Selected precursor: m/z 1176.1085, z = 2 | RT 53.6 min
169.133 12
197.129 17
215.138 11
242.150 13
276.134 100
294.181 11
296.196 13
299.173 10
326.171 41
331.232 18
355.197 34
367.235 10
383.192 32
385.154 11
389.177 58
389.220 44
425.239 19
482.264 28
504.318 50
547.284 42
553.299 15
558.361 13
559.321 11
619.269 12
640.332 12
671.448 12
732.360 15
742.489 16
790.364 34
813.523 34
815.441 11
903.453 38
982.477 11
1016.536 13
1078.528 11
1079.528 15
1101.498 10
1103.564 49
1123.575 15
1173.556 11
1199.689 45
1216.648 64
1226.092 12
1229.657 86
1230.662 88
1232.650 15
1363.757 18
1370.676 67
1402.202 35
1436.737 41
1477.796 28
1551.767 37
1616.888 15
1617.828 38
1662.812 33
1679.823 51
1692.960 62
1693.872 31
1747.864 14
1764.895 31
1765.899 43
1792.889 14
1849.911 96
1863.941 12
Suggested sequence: FQLIGIQDGYLSLLQDSGEVR
Certainty: 90%
Competing matches: none close
Modifications: none
Formula: C105H167N27O34
Calculated mass: 2350.2169 Da
Precursor mass error: -6.1 ppm
Taxon: Homo sapiens
Order not fixed by the main ion series: F1-Q2, G9-Y10, Q15-D16, S17-R21
Fragment assignments: y5 at 547.284 | y7 at 790.364 | y8 at 903.453 | y9 at 1016.536 | y10 at 1103.564 | y11 at 1216.648 | y13 at 1436.737 | y14 at 1551.767 | y15 at 1679.823 | y16 at 1792.889 | y17 at 1849.911 | b2 at 276.134 | b3 at 389.220 | b5 at 559.321 | y15-NH3 at 1662.812 | b11-H2O at 1230.662 | int. GIQ at 299.173

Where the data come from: Taxon: Homo sapiens. Sample details: run type: fraction series; strain: Hep3B; material: cells; health: hepatocellular carcinoma; method: Q Exactive, data-dependent LC-MS/MS; fraction: fraction 15. Note that fragmentation was by HCD.